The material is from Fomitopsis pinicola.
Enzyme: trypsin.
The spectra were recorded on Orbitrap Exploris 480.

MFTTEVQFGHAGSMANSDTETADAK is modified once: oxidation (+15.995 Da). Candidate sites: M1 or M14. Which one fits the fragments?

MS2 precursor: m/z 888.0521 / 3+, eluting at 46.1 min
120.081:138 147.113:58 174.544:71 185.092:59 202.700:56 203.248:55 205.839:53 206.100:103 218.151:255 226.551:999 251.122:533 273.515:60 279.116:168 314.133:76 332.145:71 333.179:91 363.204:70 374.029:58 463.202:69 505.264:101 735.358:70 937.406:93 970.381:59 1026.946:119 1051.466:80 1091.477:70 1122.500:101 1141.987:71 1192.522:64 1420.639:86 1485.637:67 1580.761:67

Fits M14, not M1: b_2 at 279.116, y_20²⁺ at 1026.946 and y_22²⁺ at 1141.987. MFTTEVQFGHAGSM[Oxidation]ANSDTETADAK, with M14 as the site.

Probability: 99%
Ion assignments:
a_2 251.122
y_2 218.151
b_2 279.116
imm(F) 120.081
y_20²⁺ 1026.946
y_5 505.264
y_11 1122.500
y_9 937.406
y_3 333.179
y_10 1051.466
internal-TTE-H2O 314.133
internal-TTE 332.145
y_22²⁺ 1141.987
y_21²⁺ 1091.477
y_7 735.358
b_4-H2O 463.202
y_23²⁺ 1192.522
y_1 147.113